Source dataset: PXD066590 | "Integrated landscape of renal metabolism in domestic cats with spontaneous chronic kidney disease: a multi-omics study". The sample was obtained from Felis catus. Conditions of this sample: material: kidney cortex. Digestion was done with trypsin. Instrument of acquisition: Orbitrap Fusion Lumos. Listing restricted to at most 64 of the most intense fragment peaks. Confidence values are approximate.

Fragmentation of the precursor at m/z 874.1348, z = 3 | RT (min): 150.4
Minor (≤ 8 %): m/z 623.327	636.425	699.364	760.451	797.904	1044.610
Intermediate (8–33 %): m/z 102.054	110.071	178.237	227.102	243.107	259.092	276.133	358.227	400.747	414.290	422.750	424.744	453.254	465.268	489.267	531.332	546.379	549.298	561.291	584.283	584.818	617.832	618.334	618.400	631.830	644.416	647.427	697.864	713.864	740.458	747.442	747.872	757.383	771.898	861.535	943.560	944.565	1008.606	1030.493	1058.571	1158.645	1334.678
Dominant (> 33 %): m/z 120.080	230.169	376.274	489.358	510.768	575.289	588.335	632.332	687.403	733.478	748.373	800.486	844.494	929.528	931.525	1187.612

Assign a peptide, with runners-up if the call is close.
[+229.1629]-QMVVLEEEFQNISPEELK[+229.1629]
How sure: secure

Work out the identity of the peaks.
b4 687.403 | y6 931.525 | y5 844.494 | y1 376.274 | intact tag 230.169 | b6 929.528 | b8 1187.612 | b5 800.486 | y2 489.358 | b3 588.335 | F immonium 120.080 | b7 1058.571 | y3 618.400 | b2 489.267 | y4 747.442 | internal EE 259.092 | b1 358.227 | E immonium 102.054 | b9 1334.678 | internal FQ 276.133 | y5++ 422.750 | internal PE 227.102 | internal QN 243.107 | y8 1158.645 | y7 1044.610

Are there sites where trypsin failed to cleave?
Zero missed sites.